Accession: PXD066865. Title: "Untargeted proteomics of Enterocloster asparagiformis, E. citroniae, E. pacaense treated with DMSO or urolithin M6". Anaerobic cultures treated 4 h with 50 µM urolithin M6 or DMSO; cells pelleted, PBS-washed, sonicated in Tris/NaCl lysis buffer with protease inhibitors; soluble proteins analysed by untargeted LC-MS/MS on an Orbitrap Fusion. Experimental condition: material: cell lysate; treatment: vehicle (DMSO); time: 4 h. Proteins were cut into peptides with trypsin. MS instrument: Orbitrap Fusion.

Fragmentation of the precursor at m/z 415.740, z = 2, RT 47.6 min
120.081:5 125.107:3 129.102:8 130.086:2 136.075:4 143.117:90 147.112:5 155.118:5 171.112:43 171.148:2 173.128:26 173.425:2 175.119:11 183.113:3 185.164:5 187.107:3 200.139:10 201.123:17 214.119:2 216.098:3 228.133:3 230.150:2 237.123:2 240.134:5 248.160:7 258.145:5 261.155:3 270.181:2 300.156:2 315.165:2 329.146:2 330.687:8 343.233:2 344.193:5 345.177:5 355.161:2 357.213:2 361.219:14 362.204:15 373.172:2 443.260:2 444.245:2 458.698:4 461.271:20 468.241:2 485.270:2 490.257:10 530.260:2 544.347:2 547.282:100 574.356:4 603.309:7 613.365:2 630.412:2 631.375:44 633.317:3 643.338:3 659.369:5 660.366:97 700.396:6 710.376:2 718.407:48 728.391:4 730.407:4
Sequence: AVIGESVR, 99%
Formula: C35H63N11O12
Monoisotopic mass: 829.4658 Da
Bonds covered: 5 of 7
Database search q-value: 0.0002
Order taken from the database: A1-V2, S6-V7
Annotated peaks: [(143.117, "a2"), (171.112, "b2"), (175.119, "y1"), (187.107, "SV internal"), (237.123, "y4-NH3++"), (270.181, "VIG internal"), (300.156, "IGE internal"), (330.687, "y6++"), (344.193, "y3-NH3"), (361.219, "y3"), (373.172, "GESV internal"), (490.257, "y4"), (530.260, "y5-NH3"), (547.282, "y5"), (643.338, "y6-NH3"), (660.366, "y6")]
Looks chimeric with: LSGIVNTK, charge 2, m/z 416.25; its peaks: y1 147.112, b2 201.123, y2 248.160, b3 258.145, y3 362.204, y4 461.271, y5 574.356, y6 631.375, y7 718.407